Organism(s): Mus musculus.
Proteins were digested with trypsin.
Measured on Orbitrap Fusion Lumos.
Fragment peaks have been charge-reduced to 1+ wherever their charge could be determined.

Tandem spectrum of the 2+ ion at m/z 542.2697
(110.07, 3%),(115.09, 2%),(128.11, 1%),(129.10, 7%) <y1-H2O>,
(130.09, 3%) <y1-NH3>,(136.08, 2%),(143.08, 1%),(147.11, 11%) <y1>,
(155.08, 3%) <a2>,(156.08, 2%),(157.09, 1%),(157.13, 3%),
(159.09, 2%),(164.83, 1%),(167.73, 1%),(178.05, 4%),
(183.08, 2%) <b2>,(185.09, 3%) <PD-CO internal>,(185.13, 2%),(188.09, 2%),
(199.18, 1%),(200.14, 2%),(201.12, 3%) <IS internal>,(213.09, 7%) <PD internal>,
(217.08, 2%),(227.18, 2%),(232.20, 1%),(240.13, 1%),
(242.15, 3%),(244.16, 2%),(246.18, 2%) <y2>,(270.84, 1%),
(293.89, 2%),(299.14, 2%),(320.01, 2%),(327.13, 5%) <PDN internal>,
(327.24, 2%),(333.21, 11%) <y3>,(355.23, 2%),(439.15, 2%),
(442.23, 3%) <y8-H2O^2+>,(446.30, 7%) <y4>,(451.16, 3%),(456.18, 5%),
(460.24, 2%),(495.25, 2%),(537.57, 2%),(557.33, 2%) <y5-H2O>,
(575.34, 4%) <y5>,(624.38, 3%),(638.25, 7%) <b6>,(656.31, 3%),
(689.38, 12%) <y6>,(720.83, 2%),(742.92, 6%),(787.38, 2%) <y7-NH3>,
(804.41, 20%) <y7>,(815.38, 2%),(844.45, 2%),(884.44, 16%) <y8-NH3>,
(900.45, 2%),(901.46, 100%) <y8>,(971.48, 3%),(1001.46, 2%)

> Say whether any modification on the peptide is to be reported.
Yes. Reportable: cyclisation to pyroglutamate on the N-terminus.

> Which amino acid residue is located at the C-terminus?
Residue: lysine (K).

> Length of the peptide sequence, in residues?
A total of 10 residues.

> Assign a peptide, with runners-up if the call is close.
* (-17.03)-QAPDNEISVK | 0.99

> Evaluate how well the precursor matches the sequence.
+0.4 ppm, based on a calculated m/z of 542.2695.